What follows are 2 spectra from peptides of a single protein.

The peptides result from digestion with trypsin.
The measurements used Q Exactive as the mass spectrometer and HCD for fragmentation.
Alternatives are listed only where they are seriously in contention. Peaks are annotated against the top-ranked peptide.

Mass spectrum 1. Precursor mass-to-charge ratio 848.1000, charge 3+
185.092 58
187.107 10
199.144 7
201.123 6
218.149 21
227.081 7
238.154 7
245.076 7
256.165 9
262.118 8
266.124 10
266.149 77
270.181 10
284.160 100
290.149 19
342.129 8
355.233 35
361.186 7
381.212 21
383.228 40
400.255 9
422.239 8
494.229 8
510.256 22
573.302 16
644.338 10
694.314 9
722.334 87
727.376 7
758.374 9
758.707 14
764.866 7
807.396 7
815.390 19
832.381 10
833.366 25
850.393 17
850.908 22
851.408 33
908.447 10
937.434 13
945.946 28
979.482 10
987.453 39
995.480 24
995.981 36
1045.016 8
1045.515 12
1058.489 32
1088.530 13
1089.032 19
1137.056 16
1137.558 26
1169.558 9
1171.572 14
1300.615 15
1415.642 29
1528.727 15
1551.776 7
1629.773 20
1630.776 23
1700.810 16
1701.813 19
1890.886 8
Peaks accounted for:
218.15	y_2+
381.21	y_3+
510.26	y_4+
722.33	y_6+
850.39	y_7+
987.45	y_8+
494.23	y_8++
1058.49	y_9+
1171.57	y_10+
1300.62	y_11+
1415.64	y_12+
1528.73	y_13+
764.87	y_13++
1629.77	y_14+
815.39	y_14++
1700.81	y_15+
850.91	y_15++
1890.89	y_16+
945.95	y_16++
995.48	y_17++
1045.02	y_18++
1088.53	y_19++
1137.06	y_20++
758.37	y_20+++
270.18	b_3+
201.12	y_2-NH3+
832.38	y_7-H2O+
833.37	y_7-NH3+
937.43	y_16-NH3++
185.09	int PS
187.11	int SV
199.14	int VV
245.08	int DE
262.12	int W[+3.9949]A
266.12	int HQ
266.15	int PSV-H2O
284.16	int PSV
290.15	int VW[+3.9949]
342.13	int PDE
361.19	int VW[+3.9949]A
383.23	int PSVV
573.30	int PSVVW[+3.9949]
644.34	int PSVVW[+3.9949]A
758.71	y_20+++ isotope
851.41	y_15++ isotope
995.98	y_17++ isotope
1045.52	y_18++ isotope
1089.03	y_19++ isotope
1137.56	y_20++ isotope
1630.78	y_14+ isotope
1701.81	y_15+ isotope
Interpretation: VGIPSVVW[+3.9949]ATIDELAHQPDEYAK (90%)

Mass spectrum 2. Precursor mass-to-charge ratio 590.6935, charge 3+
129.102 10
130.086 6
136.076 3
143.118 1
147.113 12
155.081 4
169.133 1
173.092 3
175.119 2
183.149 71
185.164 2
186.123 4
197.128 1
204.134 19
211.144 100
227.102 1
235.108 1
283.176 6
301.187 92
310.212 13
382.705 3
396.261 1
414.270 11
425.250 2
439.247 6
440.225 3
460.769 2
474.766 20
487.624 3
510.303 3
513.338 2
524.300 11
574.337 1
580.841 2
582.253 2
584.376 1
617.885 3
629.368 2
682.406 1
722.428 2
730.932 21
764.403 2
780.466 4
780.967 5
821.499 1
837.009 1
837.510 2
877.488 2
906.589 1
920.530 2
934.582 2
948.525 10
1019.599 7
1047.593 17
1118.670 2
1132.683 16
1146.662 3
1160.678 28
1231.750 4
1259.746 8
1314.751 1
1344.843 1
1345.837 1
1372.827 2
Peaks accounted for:
147.11	y_1+
204.13	y_2+
301.19	y_3+
414.27	y_4+
513.34	y_5+
584.38	y_6+
617.89	y_12++
682.41	y_13++
730.93	y_14++
487.62	y_14+++
780.47	y_15++
837.01	y_16++
211.14	b_2+
310.21	b_3+
629.37	b_12++
129.10	y_1-H2O+
130.09	y_1-NH3+
186.12	y_2-H2O+
283.18	y_3-H2O+
396.26	y_4-H2O+
183.15	a_2+
155.08	int PG
169.13	int VP-CO
197.13	int VP
227.10	int PE
440.23	int PEGR
780.97	y_15++ isotope
837.51	y_16++ isotope
Interpretation: PLVPEGRPNLLAVLPGK (99%)

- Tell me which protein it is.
  Succinyl-diaminopimelate desuccinylase (COPRO5265_0246, B5Y767, Coprothermobacter proteolyticus).

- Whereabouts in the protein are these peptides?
  PLVPEGRPNLLAVLPGK (64-80), VGIPSVVWATIDELAHQPDEYAK (365-387).

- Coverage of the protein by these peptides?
  They cover 10% of the protein, 40 of its 406 residues.